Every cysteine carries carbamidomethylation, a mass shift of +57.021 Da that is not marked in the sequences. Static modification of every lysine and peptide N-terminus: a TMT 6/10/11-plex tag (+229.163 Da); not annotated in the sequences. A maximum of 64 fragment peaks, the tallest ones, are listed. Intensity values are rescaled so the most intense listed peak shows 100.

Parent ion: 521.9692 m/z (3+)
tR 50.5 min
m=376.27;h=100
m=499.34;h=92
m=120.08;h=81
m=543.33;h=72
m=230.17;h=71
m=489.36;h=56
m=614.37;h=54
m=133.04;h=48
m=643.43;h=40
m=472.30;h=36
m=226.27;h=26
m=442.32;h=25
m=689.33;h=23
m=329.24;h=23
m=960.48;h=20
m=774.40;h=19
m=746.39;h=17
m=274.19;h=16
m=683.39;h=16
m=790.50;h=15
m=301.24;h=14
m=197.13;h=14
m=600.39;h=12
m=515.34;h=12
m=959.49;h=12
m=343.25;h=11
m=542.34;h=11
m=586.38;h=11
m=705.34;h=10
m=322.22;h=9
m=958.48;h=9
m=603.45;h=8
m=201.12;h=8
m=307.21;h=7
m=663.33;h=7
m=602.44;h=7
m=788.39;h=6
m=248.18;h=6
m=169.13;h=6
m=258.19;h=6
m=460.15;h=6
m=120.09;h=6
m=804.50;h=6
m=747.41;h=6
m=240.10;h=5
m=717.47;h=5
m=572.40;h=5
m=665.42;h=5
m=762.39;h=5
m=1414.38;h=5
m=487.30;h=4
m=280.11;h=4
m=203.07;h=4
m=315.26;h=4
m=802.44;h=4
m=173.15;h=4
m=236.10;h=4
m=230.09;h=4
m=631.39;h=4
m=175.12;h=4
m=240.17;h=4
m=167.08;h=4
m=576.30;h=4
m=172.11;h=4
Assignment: IEAACFAT[Dehydrated]IK
ID confidence: fairly high, 90%
Alternatives: none
Elemental formula: C66[13C]8H120N14[15N]2O18S
Precursor mass error: -2.5 ppm
Matched intensity: 58%
Bond coverage: 9 of 9
Measured neutral mass: 1562.886 Da
Peak identities: y1+ at 376.27; y2+ at 489.36; y3+ at 572.40; y4+ at 643.43; y4++ at 322.22; y5+ at 790.50; b1+ at 343.25; b2+ at 472.30; b3+ at 543.33; b4+ at 614.37; b5+ at 774.40; a1+ at 315.26; a3+ at 515.34; a4+ at 586.38; int T[Dehydrated]I-CO at 169.13; int T[Dehydrated]I at 197.13; immonium F at 120.08; immonium C(cam) at 133.04; whole tag at 230.17

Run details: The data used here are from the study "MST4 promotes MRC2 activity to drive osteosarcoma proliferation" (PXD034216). Species: Homo sapiens. Recorded for this sample: strain: SaOS-2; material: osteosarcoma cells; tmt mix: MST4 overexpression and empty vector control, three replicates each. Protein cleavage by trypsin. MS instrument: Orbitrap Fusion | fragmentation: HCD.